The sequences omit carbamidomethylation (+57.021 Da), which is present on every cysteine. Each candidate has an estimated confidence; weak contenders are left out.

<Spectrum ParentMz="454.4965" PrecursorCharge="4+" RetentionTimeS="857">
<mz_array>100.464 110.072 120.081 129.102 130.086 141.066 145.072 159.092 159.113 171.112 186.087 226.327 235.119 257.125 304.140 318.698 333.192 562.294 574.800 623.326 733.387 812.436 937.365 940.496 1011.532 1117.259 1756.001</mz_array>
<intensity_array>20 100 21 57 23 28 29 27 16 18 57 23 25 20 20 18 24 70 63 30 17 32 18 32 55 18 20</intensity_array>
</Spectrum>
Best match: IGGAALSPHAQHISVNSR
Confidence in the match: 90%
Formula: C77H127N27O24; Precursor mass error: +1.2 ppm; Cleavages seen: 7 of 17; Species: Mus musculus; Measured neutral mass: 1813.957 Da; Residues whose order the peaks leave open: I1-G2, G3-S7, H12-I13, S14-R18
Ions assigned: 110.07 H immonium | 562.29 y5 | 574.80 y10(2+) | 186.09 int. GGA | 1011.53 y9 | 812.44 y7 | 940.50 y8 | 623.33 y11(2+) | 235.12 int. PH | 257.13 int. GGAA | 171.11 b2

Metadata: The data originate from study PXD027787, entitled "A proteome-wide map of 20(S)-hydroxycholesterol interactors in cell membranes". The sample was prepared from Mus musculus. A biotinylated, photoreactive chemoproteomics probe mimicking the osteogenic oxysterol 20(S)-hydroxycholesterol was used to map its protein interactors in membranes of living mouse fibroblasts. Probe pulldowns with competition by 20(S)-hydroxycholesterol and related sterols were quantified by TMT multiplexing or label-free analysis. Digestion protease: trypsin. Precursors were fragmented using HCD.